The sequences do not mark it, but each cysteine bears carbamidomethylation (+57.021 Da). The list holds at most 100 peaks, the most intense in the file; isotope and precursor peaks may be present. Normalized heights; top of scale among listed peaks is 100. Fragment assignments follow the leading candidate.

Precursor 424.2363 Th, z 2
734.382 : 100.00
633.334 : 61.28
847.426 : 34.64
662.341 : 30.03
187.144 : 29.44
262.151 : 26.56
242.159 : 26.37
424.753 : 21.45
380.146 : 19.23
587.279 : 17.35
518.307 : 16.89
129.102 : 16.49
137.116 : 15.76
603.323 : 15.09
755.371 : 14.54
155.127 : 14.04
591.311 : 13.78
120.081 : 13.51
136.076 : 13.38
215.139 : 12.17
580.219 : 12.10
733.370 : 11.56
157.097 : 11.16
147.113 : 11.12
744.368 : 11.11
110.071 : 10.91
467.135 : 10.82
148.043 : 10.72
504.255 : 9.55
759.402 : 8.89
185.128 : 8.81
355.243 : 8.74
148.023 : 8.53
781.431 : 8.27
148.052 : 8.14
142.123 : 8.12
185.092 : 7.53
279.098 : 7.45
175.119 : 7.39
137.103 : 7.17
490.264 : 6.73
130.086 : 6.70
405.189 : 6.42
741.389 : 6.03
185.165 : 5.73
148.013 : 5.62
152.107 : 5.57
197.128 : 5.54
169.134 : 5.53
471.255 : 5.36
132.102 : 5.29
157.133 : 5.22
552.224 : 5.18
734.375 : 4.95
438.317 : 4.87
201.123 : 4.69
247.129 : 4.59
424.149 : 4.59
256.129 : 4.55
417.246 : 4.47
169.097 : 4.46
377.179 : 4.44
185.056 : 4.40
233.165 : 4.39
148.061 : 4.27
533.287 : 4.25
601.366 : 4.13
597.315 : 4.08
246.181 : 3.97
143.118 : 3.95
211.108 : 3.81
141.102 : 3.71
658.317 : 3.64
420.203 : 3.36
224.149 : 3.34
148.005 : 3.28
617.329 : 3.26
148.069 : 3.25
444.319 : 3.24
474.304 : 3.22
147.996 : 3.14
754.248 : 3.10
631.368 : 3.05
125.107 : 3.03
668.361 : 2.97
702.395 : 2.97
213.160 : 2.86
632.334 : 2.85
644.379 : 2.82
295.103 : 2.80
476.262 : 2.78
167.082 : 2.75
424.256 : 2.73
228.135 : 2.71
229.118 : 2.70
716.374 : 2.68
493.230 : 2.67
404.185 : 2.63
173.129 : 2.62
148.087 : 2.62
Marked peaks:
155.127: y_1+
242.159: y_2+
355.243: y_3+
518.307: y_4+
633.334: y_5+
734.382: y_6+
215.139: b_2+
493.230: b_4+
137.116: y_1-H2O+
224.149: y_2-H2O+
716.374: y_6-H2O+
197.128: b_2-H2O+
187.144: a_2+
380.146: int. TDY
136.076: immonium Y
Best candidate: LTDYISK[Label:13C(6)15N(2)] [0.99]
Mods: a heavy SILAC label on K7
Molecular formula: C32[13C]6H62N6[15N]2O13
Theoretical neutral mass: 846.4578 Da
Mass error: +0.3 ppm
Intensity explained: 35%
Cleavages seen: 6 of 6
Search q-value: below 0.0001
Source protein: PRA1 family protein 3 (ARL6IP5, O75915)
Location: 179-185
Species: Homo sapiens
Observed mass: 846.458 Da
Order not fixed by the main ion series: none

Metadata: Taxonomy: Homo sapiens. Sample conditions: strain: Jurkat T cells with heavy-labelled Raji B cells; material: PD-1-OST affinity-purified complexes from cell lysate; extract: Strep-Tactin affinity purification. The sample was digested using trypsin. Which instrument? Orbitrap Fusion Lumos. These are deconvoluted peaks, so an ion of higher charge, the precursor included, can appear at its 1+ m/z.